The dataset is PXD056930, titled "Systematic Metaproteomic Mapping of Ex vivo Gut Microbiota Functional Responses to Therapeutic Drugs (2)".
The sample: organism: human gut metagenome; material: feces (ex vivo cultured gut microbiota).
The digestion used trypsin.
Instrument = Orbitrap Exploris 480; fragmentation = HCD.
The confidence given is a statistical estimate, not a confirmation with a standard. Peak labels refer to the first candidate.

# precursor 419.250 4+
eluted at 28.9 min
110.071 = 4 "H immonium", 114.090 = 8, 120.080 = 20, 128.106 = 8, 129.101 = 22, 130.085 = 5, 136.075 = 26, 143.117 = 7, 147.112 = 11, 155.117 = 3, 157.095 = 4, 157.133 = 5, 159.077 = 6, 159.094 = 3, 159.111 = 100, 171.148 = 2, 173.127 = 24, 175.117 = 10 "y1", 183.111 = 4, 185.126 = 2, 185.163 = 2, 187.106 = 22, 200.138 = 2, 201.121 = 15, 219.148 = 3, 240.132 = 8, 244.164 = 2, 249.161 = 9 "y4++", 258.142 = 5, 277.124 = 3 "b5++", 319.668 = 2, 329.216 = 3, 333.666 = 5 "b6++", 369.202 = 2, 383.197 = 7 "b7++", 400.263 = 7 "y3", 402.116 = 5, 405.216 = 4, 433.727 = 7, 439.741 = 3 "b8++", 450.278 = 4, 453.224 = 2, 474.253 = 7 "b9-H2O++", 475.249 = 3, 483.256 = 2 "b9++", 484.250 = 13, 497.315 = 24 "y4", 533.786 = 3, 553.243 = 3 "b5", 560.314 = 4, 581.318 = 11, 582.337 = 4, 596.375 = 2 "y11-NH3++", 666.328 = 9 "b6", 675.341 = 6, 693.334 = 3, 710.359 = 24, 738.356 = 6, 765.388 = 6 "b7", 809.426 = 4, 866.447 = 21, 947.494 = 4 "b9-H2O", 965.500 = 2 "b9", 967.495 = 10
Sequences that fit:
1. RGHDSIVLSLVPPKR: firm
Formula: C74H128N24O20; Calculated mass: 1672.9737 Da; Bonds covered: 8 of 14; Measured neutral mass: 1672.971 Da; Order not fixed by the main ion series: R1-S5, L10-V11, P13-K14
Likely interfering peptide: SVVTGVEMFRK [z=3] - y1 147.112, b2 187.106, y3 450.278, y4 581.318, y5 710.359, y6 809.426, y7 866.447, y8 967.495